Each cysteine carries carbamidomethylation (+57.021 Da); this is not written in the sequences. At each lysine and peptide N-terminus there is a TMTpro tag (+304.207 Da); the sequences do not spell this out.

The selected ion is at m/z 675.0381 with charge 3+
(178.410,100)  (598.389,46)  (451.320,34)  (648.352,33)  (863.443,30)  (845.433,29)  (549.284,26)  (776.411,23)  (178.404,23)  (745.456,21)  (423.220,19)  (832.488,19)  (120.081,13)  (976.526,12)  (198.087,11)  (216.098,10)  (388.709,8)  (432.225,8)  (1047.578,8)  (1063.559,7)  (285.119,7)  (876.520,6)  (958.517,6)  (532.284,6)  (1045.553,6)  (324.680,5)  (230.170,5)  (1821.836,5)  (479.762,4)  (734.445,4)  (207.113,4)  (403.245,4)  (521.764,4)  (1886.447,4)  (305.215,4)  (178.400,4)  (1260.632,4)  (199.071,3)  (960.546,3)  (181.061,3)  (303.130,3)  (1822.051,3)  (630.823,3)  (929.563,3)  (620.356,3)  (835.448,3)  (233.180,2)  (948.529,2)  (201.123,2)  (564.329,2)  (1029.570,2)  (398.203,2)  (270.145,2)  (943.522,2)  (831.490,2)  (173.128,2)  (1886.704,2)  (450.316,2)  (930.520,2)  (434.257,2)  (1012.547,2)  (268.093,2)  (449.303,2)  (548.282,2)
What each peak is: 451.320 y1+ +K, 598.389 y2+ +F, 745.456 y3+ +F, 832.488 y4+ +S, 960.546 y5+ +Q, 1047.578 y6+ +S, 434.257 b1+ +E, 549.284 b2+ +D, 648.352 b3+ +V, 776.411 b4+ +Q, 863.443 b5+ +S, 976.526 b6+ +L, 1063.559 b7+ +S, 943.522 y5-NH3+, 1029.570 y6-H2O+, 845.433 b5-H2O+, 958.517 b6-H2O+, 1045.553 b7-H2O+, 1260.632 b9-H2O+, 620.356 a3+, 835.448 a5+, 948.529 a6+, 173.128 SL-CO internal, 198.087 QS-H2O internal, 201.123 SL internal, 216.098 QS internal, 285.119 SQS-H2O internal, 303.130 SQS internal, 120.081 imm. F, 305.215 cleaved tag
Hits:
1. EDVQSLSQSFFK [firm]
Calculated monoisotopic mass: 2022.0919 Da
Share of listed intensity explained: 59%
Cleavages seen: 11 of 11
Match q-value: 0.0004
Residues whose order the peaks leave open: none

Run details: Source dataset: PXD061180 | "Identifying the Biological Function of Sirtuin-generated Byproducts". The sample was prepared from Homo sapiens. Recorded for this sample: strain: HCT116; material: cell lysate; extract: soluble fraction after 48-58 °C heat gradient; multiplexed treatments: water control, O-acetyl-ADP-ribose, ADP-ribose, nicotinamide, NAD, AMP (1 mM each). Enzyme used for proteolysis: trypsin. Acquisition details: instrument Orbitrap Fusion Lumos, fragmentation HCD.